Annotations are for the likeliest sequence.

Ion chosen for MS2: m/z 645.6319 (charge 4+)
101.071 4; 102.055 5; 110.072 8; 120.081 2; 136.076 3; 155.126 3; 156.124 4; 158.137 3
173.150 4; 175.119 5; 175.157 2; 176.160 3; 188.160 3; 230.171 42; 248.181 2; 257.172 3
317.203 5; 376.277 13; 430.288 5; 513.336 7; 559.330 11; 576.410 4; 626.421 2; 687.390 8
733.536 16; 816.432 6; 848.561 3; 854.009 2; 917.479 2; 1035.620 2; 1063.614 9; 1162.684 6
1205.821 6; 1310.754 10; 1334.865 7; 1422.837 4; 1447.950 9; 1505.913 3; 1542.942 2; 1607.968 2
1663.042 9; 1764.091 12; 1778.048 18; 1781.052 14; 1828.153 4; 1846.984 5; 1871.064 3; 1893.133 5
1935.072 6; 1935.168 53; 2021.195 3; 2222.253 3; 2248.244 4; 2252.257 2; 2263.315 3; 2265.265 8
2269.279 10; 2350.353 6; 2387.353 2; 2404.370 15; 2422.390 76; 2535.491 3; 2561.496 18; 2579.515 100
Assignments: 376.28 -> y1 +K[TMT6plex]; 733.54 -> y2 +K[TMT6plex]; 848.56 -> y3 +D; 1205.82 -> y4 +K[TMT6plex]; 1334.87 -> y5 +E; 1447.95 -> y6 +L; 1663.04 -> y8 +SQ; 1764.09 -> y9 +T; 1893.13 -> y10 +E; 2021.20 -> y11 +Q; 2263.32 -> y13 +LE; 317.20 -> b1 +[TMT6plex]-S; 430.29 -> b2 +L; 559.33 -> b3 +E; 687.39 -> b4 +Q; 816.43 -> b5 +E; 917.48 -> b6 +T; 1846.98 -> b12; 2579.52 -> parent; 101.07 -> immonium Q; 102.06 -> immonium E; 230.17 -> whole tag
Call: [TMT6plex]-SLEQETSQLEK[TMT6plex]DK[TMT6plex]K[TMT6plex]
Estimated confidence: secure, 99%
Protein match: Girdin (CCDC88A, Q3V6T2); Location: 819-832; Precursor neutral mass: 2578.498 Da

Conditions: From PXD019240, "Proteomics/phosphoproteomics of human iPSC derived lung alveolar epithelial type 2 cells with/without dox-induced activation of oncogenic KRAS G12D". Material from Homo sapiens was analysed. Conditions of this sample: strain: iPSC line with NKX2-1 GFP and SFTPC tdTomato reporters; material: iPSC-derived alveolar epithelial type 2 cells; genotype: doxycycline-inducible KRAS G12D in AAVS1; extract: whole proteome; tmt mix: doxycycline vs vehicle. Cleavage enzyme: trypsin. Spectrometer: Q Exactive HF-X. These are deconvoluted peaks, so an ion of higher charge, the precursor included, can appear at its 1+ m/z.